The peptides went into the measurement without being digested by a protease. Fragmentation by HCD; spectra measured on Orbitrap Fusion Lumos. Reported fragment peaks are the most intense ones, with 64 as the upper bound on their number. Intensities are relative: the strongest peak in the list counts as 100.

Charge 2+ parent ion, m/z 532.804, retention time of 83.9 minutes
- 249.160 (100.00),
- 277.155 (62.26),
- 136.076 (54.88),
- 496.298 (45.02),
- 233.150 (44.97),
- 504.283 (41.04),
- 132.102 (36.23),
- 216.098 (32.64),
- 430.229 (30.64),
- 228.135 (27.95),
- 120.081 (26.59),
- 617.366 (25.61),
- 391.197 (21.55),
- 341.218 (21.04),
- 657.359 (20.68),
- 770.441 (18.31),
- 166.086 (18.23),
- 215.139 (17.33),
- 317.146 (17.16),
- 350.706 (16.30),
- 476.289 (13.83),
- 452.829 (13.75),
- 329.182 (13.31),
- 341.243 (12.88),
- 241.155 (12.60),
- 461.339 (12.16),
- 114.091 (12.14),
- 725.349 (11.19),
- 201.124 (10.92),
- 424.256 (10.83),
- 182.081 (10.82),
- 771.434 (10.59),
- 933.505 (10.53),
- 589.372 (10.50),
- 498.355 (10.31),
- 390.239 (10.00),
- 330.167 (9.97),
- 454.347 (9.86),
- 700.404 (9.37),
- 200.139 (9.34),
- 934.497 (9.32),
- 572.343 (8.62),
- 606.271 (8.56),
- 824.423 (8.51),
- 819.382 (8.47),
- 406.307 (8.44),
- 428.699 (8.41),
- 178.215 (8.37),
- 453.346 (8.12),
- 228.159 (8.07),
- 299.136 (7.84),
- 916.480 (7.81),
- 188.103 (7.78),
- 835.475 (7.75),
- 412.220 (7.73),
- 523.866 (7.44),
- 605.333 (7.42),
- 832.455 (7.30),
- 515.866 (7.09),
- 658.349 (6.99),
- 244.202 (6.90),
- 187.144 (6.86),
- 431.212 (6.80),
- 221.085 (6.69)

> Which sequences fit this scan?
IYLNITNTL
Certainty: 99%

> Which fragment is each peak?
114.091 -> y1-H2O; 132.102 -> y1; 136.076 -> imm(Y); 188.103 -> internal TN-CO; 200.139 -> internal LN-CO; 215.139 -> y2-H2O; 216.098 -> internal TN; 228.135 -> internal LN; 233.150 -> y2; 249.160 -> a2; 277.155 -> b2; 299.136 -> internal TNT-H2O; 317.146 -> internal TNT; 329.182 -> y3-H2O; 330.167 -> y3-NH3; 341.218 -> internal LNI; 390.239 -> b3; 391.197 -> internal YLN; 430.229 -> y4-H2O; 431.212 -> y4-NH3; 476.289 -> a4; 504.283 -> b4; 589.372 -> a5; 617.366 -> b5; 657.359 -> y6-H2O; 700.404 -> b6-H2O; 770.441 -> y7-H2O; 832.455 -> b7; 916.480 -> b8-NH3; 933.505 -> b8; 934.497 -> y8-NH3

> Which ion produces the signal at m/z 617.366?
The ion b5 accounts for m/z 617.366: the first 5 residues (IYLNI), charge 1+.

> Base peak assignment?
Identity of m/z 249.160: a2 - the first 2 residues (IY), charge 1+, minus CO.